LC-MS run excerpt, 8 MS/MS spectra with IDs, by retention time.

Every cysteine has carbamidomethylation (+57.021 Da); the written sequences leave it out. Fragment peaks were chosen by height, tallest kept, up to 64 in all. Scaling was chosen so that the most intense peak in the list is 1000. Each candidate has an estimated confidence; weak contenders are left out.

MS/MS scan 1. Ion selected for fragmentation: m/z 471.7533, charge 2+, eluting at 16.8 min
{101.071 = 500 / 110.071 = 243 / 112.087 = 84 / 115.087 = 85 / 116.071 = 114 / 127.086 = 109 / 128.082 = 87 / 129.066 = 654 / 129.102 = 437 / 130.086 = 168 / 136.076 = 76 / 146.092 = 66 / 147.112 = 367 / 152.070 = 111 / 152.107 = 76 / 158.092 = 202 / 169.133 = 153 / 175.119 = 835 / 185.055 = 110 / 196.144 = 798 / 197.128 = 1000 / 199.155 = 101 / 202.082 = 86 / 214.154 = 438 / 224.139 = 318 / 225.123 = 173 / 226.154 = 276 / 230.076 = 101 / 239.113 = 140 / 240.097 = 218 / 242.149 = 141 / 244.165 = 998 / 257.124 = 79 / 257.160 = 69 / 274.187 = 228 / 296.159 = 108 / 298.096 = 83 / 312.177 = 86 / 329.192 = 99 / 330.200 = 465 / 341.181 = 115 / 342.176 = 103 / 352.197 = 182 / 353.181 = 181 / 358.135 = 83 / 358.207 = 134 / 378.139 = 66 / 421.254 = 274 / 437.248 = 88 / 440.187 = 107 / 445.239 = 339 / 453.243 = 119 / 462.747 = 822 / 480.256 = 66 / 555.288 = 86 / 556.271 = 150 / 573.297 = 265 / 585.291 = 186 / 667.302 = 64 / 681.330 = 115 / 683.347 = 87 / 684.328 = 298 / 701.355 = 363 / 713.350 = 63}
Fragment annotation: y2 (244.17); prec-H2O++ (462.75); a1 (101.07); a2 (214.15); y1-H2O (129.10); y1 (147.11); y6 (701.36); y4 (445.24); b2-H2O (224.14); y6-NH3 (684.33); y2-H2O (226.15); y5 (573.30); b3-H2O (352.20); b3-NH3 (353.18); b2-NH3 (225.12); y1-NH3 (130.09); y5-NH3 (556.27); b2 (242.15); y3 (358.21); y3-NH3 (341.18); b6-H2O (681.33); y6-H2O++ (342.18); y6-H2O (683.35); y5-H2O (555.29); internal-SN (202.08); internal-QQ (257.12); b4-H2O (480.26)
Best candidate: QIQQSNPK
P(correct): 99%
Molecular formula: C39H67N13O14; Monoisotopic mass: 941.4930 Da; Backbone bonds with an ion: 6 of 7; Source protein: T-complex protein 1 subunit epsilon (Bma-cct-5, A0A4E9F855)

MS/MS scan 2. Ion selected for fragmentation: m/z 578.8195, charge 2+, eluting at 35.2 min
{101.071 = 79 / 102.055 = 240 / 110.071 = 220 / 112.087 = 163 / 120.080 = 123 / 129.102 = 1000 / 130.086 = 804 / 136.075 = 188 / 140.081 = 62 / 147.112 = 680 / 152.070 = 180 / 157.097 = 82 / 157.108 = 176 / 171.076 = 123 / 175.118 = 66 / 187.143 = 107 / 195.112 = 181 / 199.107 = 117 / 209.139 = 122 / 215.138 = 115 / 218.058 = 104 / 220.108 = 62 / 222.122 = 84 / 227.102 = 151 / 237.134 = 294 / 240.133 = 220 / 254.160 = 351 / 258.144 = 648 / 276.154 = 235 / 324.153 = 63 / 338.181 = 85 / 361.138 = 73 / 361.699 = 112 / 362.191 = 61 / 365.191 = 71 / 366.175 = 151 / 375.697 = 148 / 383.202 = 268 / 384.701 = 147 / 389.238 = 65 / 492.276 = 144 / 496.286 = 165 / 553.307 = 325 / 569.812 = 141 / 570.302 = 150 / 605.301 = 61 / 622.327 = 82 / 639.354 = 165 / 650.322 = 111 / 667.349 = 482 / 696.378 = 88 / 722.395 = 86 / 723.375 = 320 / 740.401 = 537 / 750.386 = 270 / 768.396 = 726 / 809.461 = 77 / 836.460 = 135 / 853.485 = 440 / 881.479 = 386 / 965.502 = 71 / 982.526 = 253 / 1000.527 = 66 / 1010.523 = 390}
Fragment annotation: y1-H2O (129.10); y1-NH3 (130.09); b7 (768.40); y1 (147.11); y2-H2O (258.14); a7 (740.40); b6 (667.35); a8 (853.49); b9 (1010.52); b8 (881.48); b2 (254.16); b5 (553.31); b2-NH3 (237.13); b7-H2O (750.39); b3 (383.20); a9 (982.53); Imm-E (102.06); y2 (276.15); b4 (496.29); a6 (639.35); Imm-R-NH3 (112.09); internal-PE (227.10); b3-NH3 (366.18); prec-NH3++ (570.30); b7-H2O++ (375.70); b7++ (384.70); prec-H2O++ (569.81); internal-PE-CO (199.11); internal-TL (215.14); b6-NH3 (650.32); internal-TL-CO (187.14); b3-H2O (365.19); y9 (1000.53); y3 (389.24)
Best candidate: RPELGNTLEK
P(correct): 99%
Molecular formula: C49H85N15O17; Monoisotopic mass: 1155.6248 Da; Backbone bonds with an ion: 9 of 9

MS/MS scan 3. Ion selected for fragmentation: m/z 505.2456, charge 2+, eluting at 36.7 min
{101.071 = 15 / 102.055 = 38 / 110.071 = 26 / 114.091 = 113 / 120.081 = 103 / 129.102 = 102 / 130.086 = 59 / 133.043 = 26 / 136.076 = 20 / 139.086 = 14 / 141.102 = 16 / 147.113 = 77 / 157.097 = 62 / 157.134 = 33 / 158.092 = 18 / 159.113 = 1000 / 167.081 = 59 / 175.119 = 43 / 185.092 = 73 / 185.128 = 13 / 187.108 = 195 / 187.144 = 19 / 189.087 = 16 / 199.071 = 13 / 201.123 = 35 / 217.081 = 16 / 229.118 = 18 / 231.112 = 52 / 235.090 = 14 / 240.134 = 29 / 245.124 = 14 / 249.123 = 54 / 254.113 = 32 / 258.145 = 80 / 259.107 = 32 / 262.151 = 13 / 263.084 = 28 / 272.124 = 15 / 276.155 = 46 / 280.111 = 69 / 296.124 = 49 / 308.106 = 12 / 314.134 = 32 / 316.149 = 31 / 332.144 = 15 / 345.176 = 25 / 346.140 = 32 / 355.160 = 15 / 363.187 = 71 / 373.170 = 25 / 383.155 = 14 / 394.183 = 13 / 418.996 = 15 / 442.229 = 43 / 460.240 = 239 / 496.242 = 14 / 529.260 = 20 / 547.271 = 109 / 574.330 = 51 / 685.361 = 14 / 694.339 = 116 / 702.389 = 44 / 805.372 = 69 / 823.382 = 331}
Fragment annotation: a2 (159.11); y7 (823.38); y4 (460.24); b2 (187.11); y6 (694.34); y5 (547.27); Imm-F (120.08); y1-H2O (129.10); y2-H2O (258.15); y1 (147.11); internal-SP (185.09); y3 (363.19); y7-H2O (805.37); internal-SP-CO (157.10); y1-NH3 (130.09); internal-SP-H2O (167.08); internal-PSE-H2O (296.12); y2 (276.16); y4-H2O (442.23); Imm-E (102.06); internal-VE-CO (201.12); internal-PSE (314.13); internal-SPS-H2O (254.11); b3 (316.15); y3-H2O (345.18); y5-H2O (529.26); internal-VE (229.12); internal-SE-CO (189.09); internal-SE (217.08); internal-SPS (272.12); prec-H2O++ (496.24); internal-SE-H2O (199.07)
Best candidate: SVEFSPSEK
P(correct): 99%
Molecular formula: C44H68N10O17; Monoisotopic mass: 1008.4764 Da; Backbone bonds with an ion: 7 of 8; Source protein: BMA-NOAH-2 (bma-noah-2, A0A0J9XW65)

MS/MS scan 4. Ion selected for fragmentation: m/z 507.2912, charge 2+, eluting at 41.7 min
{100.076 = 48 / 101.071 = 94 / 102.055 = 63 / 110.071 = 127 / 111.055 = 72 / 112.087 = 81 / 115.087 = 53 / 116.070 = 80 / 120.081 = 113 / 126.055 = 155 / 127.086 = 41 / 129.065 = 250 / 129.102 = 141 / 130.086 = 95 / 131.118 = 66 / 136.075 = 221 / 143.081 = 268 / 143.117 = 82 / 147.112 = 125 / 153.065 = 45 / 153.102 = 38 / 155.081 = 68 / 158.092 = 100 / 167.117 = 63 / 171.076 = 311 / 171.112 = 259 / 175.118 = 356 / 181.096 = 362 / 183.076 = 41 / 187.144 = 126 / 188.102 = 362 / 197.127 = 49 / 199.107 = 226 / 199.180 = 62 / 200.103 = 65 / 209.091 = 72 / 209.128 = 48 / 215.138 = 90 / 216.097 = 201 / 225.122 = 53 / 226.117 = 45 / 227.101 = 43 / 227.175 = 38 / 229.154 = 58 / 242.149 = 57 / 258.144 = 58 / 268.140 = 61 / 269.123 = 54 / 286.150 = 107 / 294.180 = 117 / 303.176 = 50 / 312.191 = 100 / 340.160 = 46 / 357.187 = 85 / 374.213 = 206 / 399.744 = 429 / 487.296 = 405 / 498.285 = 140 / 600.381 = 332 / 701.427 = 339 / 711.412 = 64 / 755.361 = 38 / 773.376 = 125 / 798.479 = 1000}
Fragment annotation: y7 (798.48); y7++ (399.74); y4 (487.30); internal-TP-H2O (181.10); a2 (188.10); y1 (175.12); y6 (701.43); y5 (600.38); internal-TP-CO (171.11); internal-TP (199.11); y3 (374.21); b2 (216.10); prec-H2O++ (498.29); internal-TI-CO (187.14); internal-PTI-H2O (294.18); y2-NH3 (286.15); internal-PTI (312.19); y1-NH3 (158.09); Imm-Q (101.07); internal-TI (215.14); y3-NH3 (357.19); Imm-R-NH3 (112.09); internal-AQ (200.10); internal-IL-CO (199.18); y2 (303.18); internal-TI-H2O (197.13); internal-IL (227.18)
Best candidate: NTPTILAQR
P(correct): 99%
Molecular formula: C43H76N14O14; Monoisotopic mass: 1012.5665 Da; Backbone bonds with an ion: 7 of 8

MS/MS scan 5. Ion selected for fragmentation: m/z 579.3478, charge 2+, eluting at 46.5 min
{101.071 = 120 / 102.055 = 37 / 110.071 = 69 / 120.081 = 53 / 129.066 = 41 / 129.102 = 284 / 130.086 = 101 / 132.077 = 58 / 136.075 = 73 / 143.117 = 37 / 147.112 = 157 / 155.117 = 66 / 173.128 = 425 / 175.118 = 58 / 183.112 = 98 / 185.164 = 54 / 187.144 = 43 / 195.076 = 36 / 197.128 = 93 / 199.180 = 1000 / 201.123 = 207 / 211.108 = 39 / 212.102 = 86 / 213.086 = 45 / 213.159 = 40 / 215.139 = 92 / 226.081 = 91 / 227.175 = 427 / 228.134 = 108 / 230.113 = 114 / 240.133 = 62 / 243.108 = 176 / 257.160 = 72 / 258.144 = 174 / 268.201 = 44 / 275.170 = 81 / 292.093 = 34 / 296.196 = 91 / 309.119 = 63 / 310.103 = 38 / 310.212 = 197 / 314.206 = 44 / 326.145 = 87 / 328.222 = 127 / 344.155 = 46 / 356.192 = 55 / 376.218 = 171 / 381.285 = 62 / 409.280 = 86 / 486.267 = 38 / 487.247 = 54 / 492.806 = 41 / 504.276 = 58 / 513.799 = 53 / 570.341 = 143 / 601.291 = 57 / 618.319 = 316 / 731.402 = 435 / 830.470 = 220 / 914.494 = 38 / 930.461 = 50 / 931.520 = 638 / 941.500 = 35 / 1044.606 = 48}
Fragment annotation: a2 (199.18); y8 (931.52); y6 (731.40); b2 (227.18); internal-TV-CO (173.13); y5 (618.32); y1-H2O (129.10); y7 (830.47); internal-TV (201.12); b3-H2O (310.21); internal-NQ (243.11); y2-NH3 (258.14); y3 (376.22); y1 (147.11); prec-H2O++ (570.34); b3 (328.22); Imm-Q (101.07); internal-QT (230.11); internal-IN (228.13); y1-NH3 (130.09); internal-TV-H2O (183.11); internal-LT-H2O (197.13); internal-LT (215.14); internal-LTV-H2O (296.20); internal-NQT-H2O (326.15); b4-H2O (409.28); internal-QT-H2O (212.10); y2 (275.17); y2-H2O (257.16); y4 (504.28); y5-NH3 (601.29); internal-INQ (356.19); internal-VI-CO (185.16); y4-NH3 (487.25); y9-H2O++ (513.80); y9 (1044.61); internal-NQT (344.16); internal-LTV (314.21); internal-LT-CO (187.14); internal-VI (213.16); y4-H2O (486.27); y8-NH3 (914.49)
Best candidate: ILTVINQTQK
P(correct): 99%
Molecular formula: C51H92N14O16; Monoisotopic mass: 1156.6816 Da; Backbone bonds with an ion: 9 of 9; Source protein: Large ribosomal subunit protein uL29 (bma-rpl-35, A0A0J9XRU7)

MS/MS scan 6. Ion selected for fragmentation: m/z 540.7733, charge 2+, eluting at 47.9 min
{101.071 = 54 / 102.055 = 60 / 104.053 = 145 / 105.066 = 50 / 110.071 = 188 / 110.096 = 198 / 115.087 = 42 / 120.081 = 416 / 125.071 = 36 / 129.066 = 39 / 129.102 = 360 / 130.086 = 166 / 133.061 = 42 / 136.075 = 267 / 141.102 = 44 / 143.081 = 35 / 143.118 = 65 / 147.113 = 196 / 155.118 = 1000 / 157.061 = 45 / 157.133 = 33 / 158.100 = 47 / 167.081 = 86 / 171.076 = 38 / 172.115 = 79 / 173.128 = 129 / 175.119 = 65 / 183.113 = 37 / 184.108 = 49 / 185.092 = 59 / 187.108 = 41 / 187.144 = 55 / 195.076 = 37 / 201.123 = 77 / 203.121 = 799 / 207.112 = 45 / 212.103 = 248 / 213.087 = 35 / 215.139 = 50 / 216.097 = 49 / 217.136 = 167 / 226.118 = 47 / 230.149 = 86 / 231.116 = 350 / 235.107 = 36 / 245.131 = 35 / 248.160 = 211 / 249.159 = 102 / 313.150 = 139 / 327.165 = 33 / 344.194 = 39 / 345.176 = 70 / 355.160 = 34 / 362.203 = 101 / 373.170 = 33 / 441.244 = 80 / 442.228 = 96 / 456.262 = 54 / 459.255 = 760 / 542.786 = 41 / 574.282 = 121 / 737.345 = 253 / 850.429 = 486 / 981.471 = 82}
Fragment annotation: a2 (203.12); y4 (459.26); y7 (850.43); y1-H2O (129.10); b2 (231.12); Imm-Y (136.08); y6 (737.35); internal-PN (212.10); y2 (248.16); y1 (147.11); internal-ML-CO (217.14); y1-NH3 (130.09); Imm-M (104.05); internal-PNT (313.15); y5 (574.28); y3 (362.20); y4-NH3 (442.23); y2-H2O (230.15); y8 (981.47); y4-H2O (441.24); y3-NH3 (345.18); internal-DP-CO (185.09); internal-PN-CO (184.11); internal-NT (216.10); y3-H2O (344.19); internal-DP (213.09); internal-ML (245.13)
Best candidate: VMLYDPNTK
P(correct): 99%
Molecular formula: C48H77N11O15S; Monoisotopic mass: 1079.5321 Da; Backbone bonds with an ion: 8 of 8; Source protein: Bm6940 (Bm6940, A0A0J9XZE2)

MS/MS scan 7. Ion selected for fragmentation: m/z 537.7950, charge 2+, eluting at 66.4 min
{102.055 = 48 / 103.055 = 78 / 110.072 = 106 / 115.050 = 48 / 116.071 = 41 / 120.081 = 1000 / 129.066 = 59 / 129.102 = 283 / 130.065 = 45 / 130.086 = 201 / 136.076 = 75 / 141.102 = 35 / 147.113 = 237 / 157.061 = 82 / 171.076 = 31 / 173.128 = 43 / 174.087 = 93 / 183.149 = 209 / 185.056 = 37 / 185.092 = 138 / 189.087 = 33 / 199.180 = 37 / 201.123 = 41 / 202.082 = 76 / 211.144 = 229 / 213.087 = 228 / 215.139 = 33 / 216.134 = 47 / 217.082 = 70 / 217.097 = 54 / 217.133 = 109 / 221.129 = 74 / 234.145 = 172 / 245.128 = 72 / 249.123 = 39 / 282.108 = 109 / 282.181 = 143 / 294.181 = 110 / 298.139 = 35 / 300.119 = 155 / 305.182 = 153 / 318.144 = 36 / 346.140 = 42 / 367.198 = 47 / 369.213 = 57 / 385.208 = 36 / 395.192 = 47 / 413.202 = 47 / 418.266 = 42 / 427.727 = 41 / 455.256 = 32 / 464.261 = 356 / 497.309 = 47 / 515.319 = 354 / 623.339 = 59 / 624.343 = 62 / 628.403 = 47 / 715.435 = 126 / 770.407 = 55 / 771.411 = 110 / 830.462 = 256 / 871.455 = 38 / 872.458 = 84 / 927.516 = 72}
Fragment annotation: Imm-F (120.08); y9++ (464.26); y5 (515.32); y1-H2O (129.10); y8 (830.46); y1 (147.11); internal-LP (211.14); internal-PD (213.09); internal-LP-CO (183.15); y1-NH3 (130.09); y2 (234.15); internal-PDS (300.12); y3 (305.18); internal-PLA (282.18); internal-PD-CO (185.09); y7 (715.44); internal-PDS-H2O (282.11); a2 (217.13); b2 (245.13); y9 (927.52); internal-PDSLPL (623.34); internal-PLAS (369.21); b7 (770.41); internal-PDSL (413.20); y5-H2O (497.31); y2-H2O (216.13); y6 (628.40); internal-SL-CO (173.13); y4 (418.27); internal-SL (201.12); y9-H2O++ (455.26)
Best candidate: FPDSLPLASK
P(correct): 99%
Molecular formula: C50H79N11O15; Monoisotopic mass: 1073.5757 Da; Backbone bonds with an ion: 9 of 9; Source protein: DnaJ homolog subfamily B member 13 (Bma-dnj-13, A0A0J9XYB9)

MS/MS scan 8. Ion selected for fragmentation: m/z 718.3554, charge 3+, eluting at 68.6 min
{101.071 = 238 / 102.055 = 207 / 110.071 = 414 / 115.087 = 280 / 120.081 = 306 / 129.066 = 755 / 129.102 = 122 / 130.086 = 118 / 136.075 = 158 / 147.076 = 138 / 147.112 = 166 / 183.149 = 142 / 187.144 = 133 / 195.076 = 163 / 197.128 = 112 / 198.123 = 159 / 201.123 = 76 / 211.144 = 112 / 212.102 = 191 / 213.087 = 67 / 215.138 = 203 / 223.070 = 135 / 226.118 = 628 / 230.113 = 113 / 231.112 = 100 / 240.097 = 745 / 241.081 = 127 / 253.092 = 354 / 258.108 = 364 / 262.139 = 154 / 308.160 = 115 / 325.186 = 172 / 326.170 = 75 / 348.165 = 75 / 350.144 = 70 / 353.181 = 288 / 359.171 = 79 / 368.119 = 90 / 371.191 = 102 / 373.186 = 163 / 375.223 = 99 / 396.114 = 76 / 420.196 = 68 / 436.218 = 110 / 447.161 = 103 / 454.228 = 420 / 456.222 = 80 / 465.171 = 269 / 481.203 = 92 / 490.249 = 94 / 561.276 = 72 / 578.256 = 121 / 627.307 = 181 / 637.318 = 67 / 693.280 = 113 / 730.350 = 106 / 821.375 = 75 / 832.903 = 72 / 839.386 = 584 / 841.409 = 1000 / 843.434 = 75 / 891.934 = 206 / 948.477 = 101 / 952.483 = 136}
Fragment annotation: y14++ (841.41); b2-H2O (240.10); internal-PQ (226.12); y7 (839.39); b4-H2O (454.23); Imm-H (110.07); b2 (258.11); internal-DH (253.09); Imm-F (120.08); b3-H2O (353.18); internal-PDHD (465.17); Imm-Q (101.07); a1 (102.06); y15++ (891.93); internal-LT (215.14); y5 (627.31); y1 (147.11); internal-PQF (373.19); internal-PQ-CO (198.12); y2 (262.14); internal-IP-CO (183.15); internal-LT-CO (187.14); b2-NH3 (241.08); y1-H2O (129.10); internal-PDHDI (578.26); y1-NH3 (130.09); internal-PDHDID (693.28); a2 (230.11); internal-LT-H2O (197.13); internal-IP (211.14); internal-PQFTQQ (730.35); b3 (371.19); y16++ (948.48); y3 (375.22); y4 (490.25); internal-DHDI (481.20); internal-DHD (368.12); y7-H2O (821.38); internal-IPD (326.17); y14-NH3++ (832.90); internal-PDH (350.14); y7++ (420.20); internal-PD (213.09)
Best candidate: EQLTPQFTQQIPDHDIDK
P(correct): 99%
Molecular formula: C94H145N25O33; Monoisotopic mass: 2152.0437 Da; Backbone bonds with an ion: 9 of 17

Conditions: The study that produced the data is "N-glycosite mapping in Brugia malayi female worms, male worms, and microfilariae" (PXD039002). The sample under study is from Brugia malayi. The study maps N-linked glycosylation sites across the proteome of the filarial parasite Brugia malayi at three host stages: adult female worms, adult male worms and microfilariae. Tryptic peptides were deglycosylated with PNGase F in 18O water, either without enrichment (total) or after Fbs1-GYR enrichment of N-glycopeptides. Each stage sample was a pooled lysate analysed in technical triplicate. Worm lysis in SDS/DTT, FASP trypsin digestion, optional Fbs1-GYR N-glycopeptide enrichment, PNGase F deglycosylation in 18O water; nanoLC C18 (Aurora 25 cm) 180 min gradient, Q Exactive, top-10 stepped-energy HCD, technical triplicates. Sample conditions: material: microfilariae; time: microfilariae; treatment: PNGase F deglycosylation in 18O water; extract: total tryptic peptides (no enrichment). Protein cleavage by trypsin. Acquired on Q Exactive with HCD.